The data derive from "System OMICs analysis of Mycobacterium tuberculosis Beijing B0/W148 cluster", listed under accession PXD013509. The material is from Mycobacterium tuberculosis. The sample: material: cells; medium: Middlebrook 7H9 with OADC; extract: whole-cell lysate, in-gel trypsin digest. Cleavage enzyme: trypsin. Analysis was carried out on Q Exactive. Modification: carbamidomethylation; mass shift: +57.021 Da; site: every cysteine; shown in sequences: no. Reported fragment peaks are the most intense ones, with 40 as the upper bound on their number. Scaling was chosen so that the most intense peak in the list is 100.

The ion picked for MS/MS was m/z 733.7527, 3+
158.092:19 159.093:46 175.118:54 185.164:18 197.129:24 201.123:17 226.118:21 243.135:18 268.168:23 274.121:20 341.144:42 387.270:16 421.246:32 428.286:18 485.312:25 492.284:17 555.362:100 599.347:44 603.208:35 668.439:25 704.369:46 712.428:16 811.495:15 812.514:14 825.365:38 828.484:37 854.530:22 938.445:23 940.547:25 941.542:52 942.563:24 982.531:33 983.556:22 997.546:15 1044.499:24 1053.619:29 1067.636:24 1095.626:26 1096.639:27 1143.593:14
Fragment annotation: y1-NH3 158.09, imm W 159.09, y1 175.12, int(APG) 226.12, b3-H2O 274.12, y5 555.36, y6 668.44, b8 828.48, y7 854.53, y8 941.54, b10 982.53, a11 1067.64, b11 1095.63, b11 iso1 1096.64
Best match: AGYIRPVAPGLYSWLPLGLR 0.90
Modifications: none
Chemical formula: C106H163N27O24
Theoretical neutral mass: 2198.2364 Da
Explained intensity: 44%
Backbone bonds with an ion: 8 of 19
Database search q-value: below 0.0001
From protein: Proline--tRNA ligase (proS, P9WFT9)
Location: 31-50
Protein's organism: Mycobacterium tuberculosis
Precursor neutral mass: 2198.236 Da
Stretches of unproven order: A1-A8, P9-G10, P16-L19
Apparently also in the isolation window: GRDYVIPQDVIEVIPDVLR [z=3] - y3 387.27, y5 599.35, b6 704.37, y6 712.43, y7 811.50, y8 940.55, b9 1044.50, y9 1053.62